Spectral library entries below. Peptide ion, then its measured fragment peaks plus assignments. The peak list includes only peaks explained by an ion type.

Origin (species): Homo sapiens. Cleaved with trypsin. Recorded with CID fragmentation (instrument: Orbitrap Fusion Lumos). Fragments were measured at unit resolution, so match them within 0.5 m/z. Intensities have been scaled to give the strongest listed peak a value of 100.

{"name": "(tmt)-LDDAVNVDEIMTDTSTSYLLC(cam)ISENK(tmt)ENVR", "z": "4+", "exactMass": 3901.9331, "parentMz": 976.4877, "mz": [1230.41, 1295.94, 1179.92, 1122.40, 1028.28, 1071.77, 1200.59, 1201.58, 743.44, 956.47, 934.23, 739.58, 916.07, 857.50, 1313.69, 644.42, 1352.42, 744.53, 1314.61, 902.10, 1091.72, 1157.35, 494.95], "ab": [100, 71, 55, 53, 47, 43, 32, 27, 27, 27, 26, 26, 22, 19, 16, 14, 14, 13, 13, 11, 10, 9, 7], "ann": ["y19 2+", "y20 2+", "y18 2+", "y17 2+", "y15 2+", "y16 2+", "b9", "b9 isotope", "b5", "b7", "y13 2+", "y10 2+", "b15-H2O 2+", "b6", "b10", "b4", "y21 2+", "b5 isotope", "b10 isotope", "y21 3+", "b18-H2O 2+", "b19 2+", "y6 2+"]}
Confidence in the match: 99%

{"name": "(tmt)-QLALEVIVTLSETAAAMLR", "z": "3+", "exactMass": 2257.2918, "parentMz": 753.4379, "mz": [646.80, 920.84, 490.42, 986.34, 885.00, 561.44, 419.33, 1042.92, 949.51, 589.96, 599.24, 632.46, 733.44, 862.52, 498.92, 548.44, 698.97, 950.55, 813.98, 805.25, 562.44, 288.25, 883.68, 491.42, 931.51, 1095.70, 655.52, 863.52, 420.29, 849.49, 633.46, 734.49, 996.66, 1163.61, 1062.64, 844.51, 784.62, 932.46, 1096.71, 997.62, 1164.58, 1063.57, 845.50, 785.53], "ab": [100, 97, 41, 39, 36, 34, 30, 29, 28, 27, 25, 20, 20, 18, 16, 14, 14, 13, 13, 11, 10, 10, 9, 9, 8, 7, 7, 7, 7, 6, 6, 6, 6, 5, 5, 5, 5, 4, 4, 3, 3, 3, 2, 1], "ann": ["b10-H2O 2+", "b16 2+", "y4", "b17 2+", "b15 2+", "y5", "y3", "b18 2+", "y9", "b9-H2O 2+", "b9 2+", "y6", "y7", "y8", "b7 2+", "b8 2+", "b11 2+", "y9 isotope", "b13 2+", "b13-H2O 2+", "y5 isotope", "y2", "b6", "y4 isotope", "y9-H2O", "b8", "b4", "y8 isotope", "y3 isotope", "b14 2+", "y6 isotope", "y7 isotope", "b7", "y11", "y10", "y8-H2O", "b5", "y9-H2O isotope", "b8 isotope", "b7 isotope", "y11 isotope", "y10 isotope", "y8-H2O isotope", "b5 isotope"]}
Confidence in the match: 99%

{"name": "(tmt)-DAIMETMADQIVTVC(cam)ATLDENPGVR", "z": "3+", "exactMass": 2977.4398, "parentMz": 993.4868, "mz": [865.68, 1088.31, 786.39, 725.03, 428.32, 1231.59, 1747.81, 1547.77, 774.26, 1748.77, 1232.57, 1548.78, 542.40, 1730.96, 1729.90, 1402.93, 899.40, 1335.63, 1448.71, 787.34, 671.49, 1276.38, 815.88, 1021.42, 1449.71, 546.84, 1213.67, 1431.73, 1330.71, 429.26, 1336.76, 900.47, 1022.36, 1000.57, 1530.73, 954.46, 890.56, 1649.87, 1648.92, 1531.75, 789.37], "ab": [100, 83, 51, 42, 36, 32, 30, 28, 25, 24, 22, 19, 19, 17, 16, 16, 15, 15, 15, 14, 14, 14, 14, 12, 11, 10, 10, 9, 9, 8, 7, 7, 7, 6, 6, 6, 6, 5, 5, 5, 5], "ann": ["b14-H2O 2+", "b18-H2O 2+", "y7", "b11 2+", "y4", "y11", "b14", "b12", "b12 2+", "b14 isotope", "y11 isotope", "b12 isotope", "y5", "b14-H2O isotope", "b14-H2O", "b24 2+", "y8", "b10", "b11", "y7 isotope", "y6", "b21 2+", "b13-H2O 2+", "b7", "b11 isotope", "b8 2+", "y11-H2O", "y13", "y12", "y4 isotope", "b10 isotope", "y8 isotope", "b7 isotope", "y9", "y14", "b15 2+", "b6", "b13 isotope", "b13", "y14 isotope", "b5"]}
Confidence in the match: 99%

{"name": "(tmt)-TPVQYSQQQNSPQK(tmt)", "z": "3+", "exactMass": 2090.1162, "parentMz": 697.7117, "mz": [746.02, 601.43, 688.61, 645.54, 737.12, 818.44, 802.51, 581.38, 655.41, 602.47, 301.21, 1033.60, 376.32, 930.58, 689.47, 905.51, 1490.76, 1403.77, 656.44], "ab": [100, 71, 32, 20, 16, 14, 13, 12, 12, 11, 11, 11, 11, 8, 8, 7, 4, 4, 4], "ann": ["b11 2+", "y3", "y4", "b9 2+", "b11-H2O 2+", "b5", "y5", "b8 2+", "b4", "y3 isotope", "y3 2+", "b7", "y1", "y6", "y4 isotope", "b6", "b11", "b10", "b4 isotope"]}
Confidence in the match: 99%